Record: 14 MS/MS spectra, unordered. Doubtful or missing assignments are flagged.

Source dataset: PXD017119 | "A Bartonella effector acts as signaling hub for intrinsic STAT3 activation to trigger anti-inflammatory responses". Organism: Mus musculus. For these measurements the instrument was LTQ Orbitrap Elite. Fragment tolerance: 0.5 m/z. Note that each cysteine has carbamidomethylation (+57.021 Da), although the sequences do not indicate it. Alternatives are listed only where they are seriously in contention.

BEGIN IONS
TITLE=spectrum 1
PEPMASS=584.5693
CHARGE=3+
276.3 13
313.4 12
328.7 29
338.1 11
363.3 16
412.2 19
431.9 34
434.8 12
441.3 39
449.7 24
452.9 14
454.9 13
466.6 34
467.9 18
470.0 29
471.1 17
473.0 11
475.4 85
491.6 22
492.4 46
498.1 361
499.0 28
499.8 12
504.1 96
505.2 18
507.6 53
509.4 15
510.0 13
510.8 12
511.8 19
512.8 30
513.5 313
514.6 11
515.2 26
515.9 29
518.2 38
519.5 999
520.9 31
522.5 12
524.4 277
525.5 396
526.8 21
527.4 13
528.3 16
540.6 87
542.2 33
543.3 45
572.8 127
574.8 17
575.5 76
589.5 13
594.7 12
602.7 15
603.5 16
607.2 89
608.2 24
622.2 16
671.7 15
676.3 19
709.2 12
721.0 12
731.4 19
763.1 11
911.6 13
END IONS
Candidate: unidentified

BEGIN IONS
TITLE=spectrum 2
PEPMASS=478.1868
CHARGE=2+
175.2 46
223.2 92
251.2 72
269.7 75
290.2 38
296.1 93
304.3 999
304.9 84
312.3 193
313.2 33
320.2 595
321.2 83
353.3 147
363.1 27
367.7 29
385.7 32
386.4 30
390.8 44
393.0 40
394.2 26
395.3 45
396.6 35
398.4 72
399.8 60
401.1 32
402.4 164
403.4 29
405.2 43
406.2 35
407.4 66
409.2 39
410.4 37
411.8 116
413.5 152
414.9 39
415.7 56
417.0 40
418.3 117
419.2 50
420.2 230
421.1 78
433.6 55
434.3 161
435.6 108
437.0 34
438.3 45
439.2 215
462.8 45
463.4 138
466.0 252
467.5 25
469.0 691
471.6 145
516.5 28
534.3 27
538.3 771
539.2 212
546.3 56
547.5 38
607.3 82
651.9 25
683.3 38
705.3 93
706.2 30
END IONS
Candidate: SYS(+79.97)PEHR (confidence 0.99)
Molecular formula: C37H55N12O16P; Mass error: -0.6 ppm; Cleavages seen: 4 of 6
Annotation: 175.2 (y1), 223.2 (a2), 251.2 (b2), 304.3 (y5-H3PO4^2), 312.3 (y2), 320.2 (b3-H3PO4), 353.3 (y5^2), 418.3 (b3), 469.0 (precursor-H2O^2), 538.3 (y4), 539.2 (y4 isotope), 546.3 (b5-H3PO4), 607.3 (y5-H3PO4), 683.3 (b6-H3PO4), 705.3 (y5), 706.2 (y5 isotope)

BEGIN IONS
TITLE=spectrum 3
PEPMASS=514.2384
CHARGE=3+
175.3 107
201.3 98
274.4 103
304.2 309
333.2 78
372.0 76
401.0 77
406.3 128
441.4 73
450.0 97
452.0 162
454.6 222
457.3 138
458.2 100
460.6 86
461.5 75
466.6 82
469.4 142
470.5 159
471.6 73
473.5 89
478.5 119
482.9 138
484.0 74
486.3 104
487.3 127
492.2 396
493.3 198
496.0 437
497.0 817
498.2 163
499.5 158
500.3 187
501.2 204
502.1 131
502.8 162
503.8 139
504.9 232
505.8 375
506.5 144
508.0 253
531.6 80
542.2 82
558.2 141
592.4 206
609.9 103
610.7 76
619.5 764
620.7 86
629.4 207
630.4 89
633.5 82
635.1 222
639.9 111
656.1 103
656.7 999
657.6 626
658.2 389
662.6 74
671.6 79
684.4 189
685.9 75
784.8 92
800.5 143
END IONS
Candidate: TSPS(+79.97)PATSTSALGQR (confidence 0.30) or TS(+79.97)PSPATSTSALGQR (confidence 0.30) or TSPSPATSTS(+79.97)ALGQR (confidence 0.05) or TSPSPAT(+79.97)STSALGQR (confidence 0.05)
Localization is not certain.
Annotation (first sequence): 175.3 (y1), 473.5 (y4), 496.0 (y10^2), 499.5 (b10^2), 619.5 (b13^2 or y12-H2O^2), 671.6 (y14-H3PO4^2)

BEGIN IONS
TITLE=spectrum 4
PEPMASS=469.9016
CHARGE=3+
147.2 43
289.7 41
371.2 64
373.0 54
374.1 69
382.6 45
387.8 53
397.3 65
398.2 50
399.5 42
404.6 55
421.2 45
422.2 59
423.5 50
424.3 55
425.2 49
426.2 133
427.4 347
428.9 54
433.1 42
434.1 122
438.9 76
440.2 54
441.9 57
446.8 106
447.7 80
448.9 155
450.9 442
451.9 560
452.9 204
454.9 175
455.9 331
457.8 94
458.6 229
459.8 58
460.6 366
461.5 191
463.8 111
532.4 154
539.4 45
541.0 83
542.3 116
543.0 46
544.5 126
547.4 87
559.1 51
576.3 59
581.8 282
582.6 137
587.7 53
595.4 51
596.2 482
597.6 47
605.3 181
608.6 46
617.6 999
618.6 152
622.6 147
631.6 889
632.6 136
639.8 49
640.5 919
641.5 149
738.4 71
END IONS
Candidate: EPYS(+79.97)PPAKLTPK (confidence 0.90) or EPY(+79.97)SPPAKLTPK (confidence 0.05)
Localization is not certain.
Molecular formula: C62H99N14O21P; Mass error: -1.2 ppm; Cleavages seen: 3 of 11
Annotation (first sequence): 147.2 (y1), 426.2 (y8^2), 440.2 (y4-H2O), 532.4 (b9^2), 542.3 (y10-H3PO4^2), 631.6 (b11^2)

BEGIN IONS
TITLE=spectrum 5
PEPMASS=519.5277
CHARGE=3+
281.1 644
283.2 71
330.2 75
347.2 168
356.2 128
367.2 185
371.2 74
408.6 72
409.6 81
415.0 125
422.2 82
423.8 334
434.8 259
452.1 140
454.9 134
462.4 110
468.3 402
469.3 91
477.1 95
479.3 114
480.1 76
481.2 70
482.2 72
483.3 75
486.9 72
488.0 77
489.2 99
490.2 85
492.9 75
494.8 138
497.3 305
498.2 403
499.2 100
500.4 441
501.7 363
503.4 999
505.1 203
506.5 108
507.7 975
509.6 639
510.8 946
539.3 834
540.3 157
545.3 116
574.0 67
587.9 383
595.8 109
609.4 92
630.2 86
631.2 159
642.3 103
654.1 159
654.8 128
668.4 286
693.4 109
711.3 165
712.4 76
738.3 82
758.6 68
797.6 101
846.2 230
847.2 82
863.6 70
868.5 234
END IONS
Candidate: unknown

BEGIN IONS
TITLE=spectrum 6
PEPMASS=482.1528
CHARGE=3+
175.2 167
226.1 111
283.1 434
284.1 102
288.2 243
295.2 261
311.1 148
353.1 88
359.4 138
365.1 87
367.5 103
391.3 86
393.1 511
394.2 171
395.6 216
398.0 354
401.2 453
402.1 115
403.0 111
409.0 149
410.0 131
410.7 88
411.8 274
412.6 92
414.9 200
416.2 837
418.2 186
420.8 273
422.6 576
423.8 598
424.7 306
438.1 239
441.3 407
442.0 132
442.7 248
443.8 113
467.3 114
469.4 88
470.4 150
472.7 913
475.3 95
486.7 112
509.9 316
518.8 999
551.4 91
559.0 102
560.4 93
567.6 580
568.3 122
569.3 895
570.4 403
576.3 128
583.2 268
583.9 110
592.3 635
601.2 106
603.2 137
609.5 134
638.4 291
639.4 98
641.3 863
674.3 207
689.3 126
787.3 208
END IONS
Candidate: S(+79.97)RS(+79.97)KS(+79.97)YS(+79.97)PGR (confidence 0.35) or S(+79.97)RS(+79.97)KS(+79.97)Y(+79.97)SPGR (confidence 0.20) or S(+79.97)RS(+79.97)KSY(+79.97)S(+79.97)PGR (confidence 0.15) or SRS(+79.97)KS(+79.97)Y(+79.97)S(+79.97)PGR (confidence 0.15)
Localization is not certain.
Annotation (first sequence): 175.2 (y1), 226.1 (b2-H3PO4), 393.1 (b3-H3PO4), 394.2 (b3-H3PO4 isotope), 475.3 (b6^2), 509.9 (b7-H3PO4^2), 601.2 (b4-H2O)

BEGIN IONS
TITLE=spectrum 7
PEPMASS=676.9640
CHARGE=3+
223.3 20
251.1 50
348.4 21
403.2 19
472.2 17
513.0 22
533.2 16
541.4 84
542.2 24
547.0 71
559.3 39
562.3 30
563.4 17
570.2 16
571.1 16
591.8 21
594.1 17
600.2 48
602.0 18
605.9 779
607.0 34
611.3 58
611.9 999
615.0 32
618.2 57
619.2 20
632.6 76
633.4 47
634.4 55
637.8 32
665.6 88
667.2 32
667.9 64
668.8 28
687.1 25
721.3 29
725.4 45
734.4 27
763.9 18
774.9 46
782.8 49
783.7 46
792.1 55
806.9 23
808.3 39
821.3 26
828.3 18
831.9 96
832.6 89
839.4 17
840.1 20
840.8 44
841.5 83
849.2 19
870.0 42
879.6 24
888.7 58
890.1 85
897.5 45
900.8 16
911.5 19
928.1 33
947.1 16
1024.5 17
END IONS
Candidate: HLDVDLDRQS(+79.97)LS(+79.97)SIDR (confidence 0.50) or HLDVDLDRQS(+79.97)LSS(+79.97)IDR (confidence 0.45)
Localization is not certain.
Annotation (first sequence): 251.1 (b2), 547.0 (b9^2), 559.3 (y5-H3PO4), 611.3 (y9^2), 637.8 (b11-H3PO4^2), 721.3 (b12-H3PO4^2), 725.4 (y11^2), 782.8 (y12^2), 808.3 (b7), 821.3 (b14-H3PO4^2), 839.4 (y7-H3PO4), 890.1 (y14^2), 897.5 (y15-H3PO4^2), 928.1 (b15^2)

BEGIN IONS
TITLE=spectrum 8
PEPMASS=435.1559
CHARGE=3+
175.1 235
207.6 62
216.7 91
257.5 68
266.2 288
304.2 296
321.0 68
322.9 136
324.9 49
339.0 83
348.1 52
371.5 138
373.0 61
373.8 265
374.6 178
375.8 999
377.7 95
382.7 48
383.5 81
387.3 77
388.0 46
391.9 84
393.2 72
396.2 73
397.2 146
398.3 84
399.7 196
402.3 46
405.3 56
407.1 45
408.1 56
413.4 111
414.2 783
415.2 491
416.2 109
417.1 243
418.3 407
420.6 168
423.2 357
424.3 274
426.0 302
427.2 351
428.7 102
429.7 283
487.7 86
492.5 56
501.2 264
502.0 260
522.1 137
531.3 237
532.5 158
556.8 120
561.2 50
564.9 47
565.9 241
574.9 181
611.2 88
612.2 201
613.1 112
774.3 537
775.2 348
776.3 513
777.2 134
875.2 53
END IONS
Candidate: no reliable match

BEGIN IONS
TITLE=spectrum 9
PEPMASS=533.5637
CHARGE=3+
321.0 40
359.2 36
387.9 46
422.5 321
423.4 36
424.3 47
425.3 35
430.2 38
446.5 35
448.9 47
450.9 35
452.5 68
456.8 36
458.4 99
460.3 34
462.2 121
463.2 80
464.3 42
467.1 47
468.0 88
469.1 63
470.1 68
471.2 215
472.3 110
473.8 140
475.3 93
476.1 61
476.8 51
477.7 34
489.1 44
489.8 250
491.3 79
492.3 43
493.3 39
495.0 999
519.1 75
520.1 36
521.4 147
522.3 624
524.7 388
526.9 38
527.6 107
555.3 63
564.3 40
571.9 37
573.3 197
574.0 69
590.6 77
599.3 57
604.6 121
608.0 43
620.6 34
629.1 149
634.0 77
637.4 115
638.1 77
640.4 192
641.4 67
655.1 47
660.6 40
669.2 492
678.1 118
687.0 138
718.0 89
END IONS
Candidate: T(+79.97)FKES(+79.97)QQTRWK (confidence 0.85) or T(+79.97)FKESQQT(+79.97)RWK (confidence 0.15)
Localization is not certain.
Molecular formula: C64H101N19O25P2; Mass error: +0.1 ppm; Cleavages seen: 0 of 10
Annotation (first sequence): 359.2 (b3-H3PO4), 458.4 (y7-H3PO4^2), 471.2 (y3-H2O), 527.6 (precursor-H2O^3), 573.3 (y4-NH3), 678.1 (b10-H3PO4^2)

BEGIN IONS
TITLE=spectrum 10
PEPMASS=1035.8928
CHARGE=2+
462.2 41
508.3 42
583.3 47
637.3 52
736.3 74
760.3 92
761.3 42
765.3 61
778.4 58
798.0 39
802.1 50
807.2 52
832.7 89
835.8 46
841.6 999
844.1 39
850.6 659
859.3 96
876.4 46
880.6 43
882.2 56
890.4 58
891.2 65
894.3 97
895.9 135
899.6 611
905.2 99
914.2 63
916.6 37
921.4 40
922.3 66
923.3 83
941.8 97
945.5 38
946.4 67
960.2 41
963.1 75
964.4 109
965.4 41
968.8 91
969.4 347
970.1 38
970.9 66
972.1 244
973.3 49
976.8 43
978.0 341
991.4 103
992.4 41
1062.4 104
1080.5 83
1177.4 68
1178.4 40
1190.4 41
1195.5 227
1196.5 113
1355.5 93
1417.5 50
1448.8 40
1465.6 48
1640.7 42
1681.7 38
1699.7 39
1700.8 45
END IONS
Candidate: LCPHEQEDADCSS(+79.97)ESVK (confidence 0.45) or LCPHEQEDADCS(+79.97)SESVK (confidence 0.40) or LCPHEQEDADCSSES(+79.97)VK (confidence 0.10)
Localization is not certain.
Annotation (first sequence): 462.2 (y4), 508.3 (b4), 637.3 (b5), 765.3 (b6), 778.4 (y7-H3PO4), 850.6 (y15-H3PO4^2 or y14^2), 859.3 (y7-NH3), 894.3 (b7), 899.6 (y15^2), 964.4 (y9-H3PO4), 965.4 (y9-H3PO4 isotope), 991.4 (y8), 1062.4 (y9), 1080.5 (b9), 1195.5 (b10), 1196.5 (b10 isotope), 1355.5 (b11), 1417.5 (y12-NH3), 1465.6 (y13-H3PO4), 1640.7 (b14-H3PO4), 1699.7 (y15-H3PO4)

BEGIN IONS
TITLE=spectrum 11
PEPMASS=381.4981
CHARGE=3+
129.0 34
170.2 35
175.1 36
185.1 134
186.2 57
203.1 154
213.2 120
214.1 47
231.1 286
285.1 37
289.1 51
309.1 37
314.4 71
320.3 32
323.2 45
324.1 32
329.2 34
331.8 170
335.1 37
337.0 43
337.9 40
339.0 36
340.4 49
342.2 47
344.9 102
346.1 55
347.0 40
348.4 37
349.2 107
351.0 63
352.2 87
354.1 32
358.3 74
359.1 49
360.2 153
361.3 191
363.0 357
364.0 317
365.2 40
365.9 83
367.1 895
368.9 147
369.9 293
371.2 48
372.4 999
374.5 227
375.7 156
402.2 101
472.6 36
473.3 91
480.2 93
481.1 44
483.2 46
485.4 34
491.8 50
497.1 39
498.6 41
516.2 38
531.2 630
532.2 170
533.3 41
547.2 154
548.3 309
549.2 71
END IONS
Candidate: M(+15.99)T(+79.97)ALPQEEK (confidence 0.40) or GRDS(+79.97)YGGPPR via the M+1 peak (confidence 0.15)
Annotation (first sequence): 231.1 (b2-H3PO4), 329.2 (b2), 349.2 (precursor-H3PO4^3), 369.9 (b6^2), 372.4 (y6^2)

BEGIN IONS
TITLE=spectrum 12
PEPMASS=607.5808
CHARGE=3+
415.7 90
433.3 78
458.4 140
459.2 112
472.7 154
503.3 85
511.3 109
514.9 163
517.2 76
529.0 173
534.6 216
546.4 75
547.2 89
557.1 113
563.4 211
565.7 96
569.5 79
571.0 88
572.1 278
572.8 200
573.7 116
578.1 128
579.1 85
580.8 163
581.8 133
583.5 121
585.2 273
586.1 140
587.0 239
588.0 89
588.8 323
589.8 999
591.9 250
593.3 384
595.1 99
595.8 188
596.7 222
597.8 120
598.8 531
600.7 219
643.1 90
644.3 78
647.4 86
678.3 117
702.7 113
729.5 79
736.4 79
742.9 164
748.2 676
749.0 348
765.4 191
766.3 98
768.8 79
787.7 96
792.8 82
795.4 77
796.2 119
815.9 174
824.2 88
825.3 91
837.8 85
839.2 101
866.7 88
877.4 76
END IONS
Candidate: unknown

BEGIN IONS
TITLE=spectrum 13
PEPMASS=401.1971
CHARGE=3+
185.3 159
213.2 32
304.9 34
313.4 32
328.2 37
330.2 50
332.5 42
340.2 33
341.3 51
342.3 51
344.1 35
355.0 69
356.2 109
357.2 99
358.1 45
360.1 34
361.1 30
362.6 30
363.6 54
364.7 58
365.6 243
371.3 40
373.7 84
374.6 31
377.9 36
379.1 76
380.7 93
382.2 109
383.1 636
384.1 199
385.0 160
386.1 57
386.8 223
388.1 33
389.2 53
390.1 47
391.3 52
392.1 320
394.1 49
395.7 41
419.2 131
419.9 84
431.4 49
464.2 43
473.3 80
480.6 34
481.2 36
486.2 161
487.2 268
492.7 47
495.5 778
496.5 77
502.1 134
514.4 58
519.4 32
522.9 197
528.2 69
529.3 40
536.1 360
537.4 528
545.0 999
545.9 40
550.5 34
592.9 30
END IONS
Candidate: no reliable match

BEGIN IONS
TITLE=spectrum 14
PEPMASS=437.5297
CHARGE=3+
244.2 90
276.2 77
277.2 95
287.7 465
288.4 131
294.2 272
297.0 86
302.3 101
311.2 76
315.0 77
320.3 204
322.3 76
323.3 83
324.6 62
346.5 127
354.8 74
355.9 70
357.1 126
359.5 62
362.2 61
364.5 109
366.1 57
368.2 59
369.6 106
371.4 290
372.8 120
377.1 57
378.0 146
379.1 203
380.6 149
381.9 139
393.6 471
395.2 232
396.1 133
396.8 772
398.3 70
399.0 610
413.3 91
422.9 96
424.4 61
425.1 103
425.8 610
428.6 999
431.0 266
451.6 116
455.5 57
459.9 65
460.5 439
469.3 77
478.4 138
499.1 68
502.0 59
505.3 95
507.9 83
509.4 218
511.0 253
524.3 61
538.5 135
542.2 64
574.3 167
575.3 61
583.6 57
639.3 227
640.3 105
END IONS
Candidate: HRPGGS(+79.97)PEHTR (confidence 0.99)
Molecular formula: C50H80N21O19P; Mass error: -0.3 ppm; Cleavages seen: 5 of 10
Annotation: 277.2 (b2-NH3), 287.7 (b6-H3PO4^2), 294.2 (b2), 320.3 (y5^2), 354.8 (y6-H3PO4^2), 413.3 (y3), 460.5 (y8^2 or y9-H3PO4^2), 469.3 (b9-H3PO4^2), 505.3 (b5), 509.4 (y9^2 or b9-H2O^2), 524.3 (y4-H2O), 542.2 (y4), 639.3 (y5), 640.3 (y5 isotope)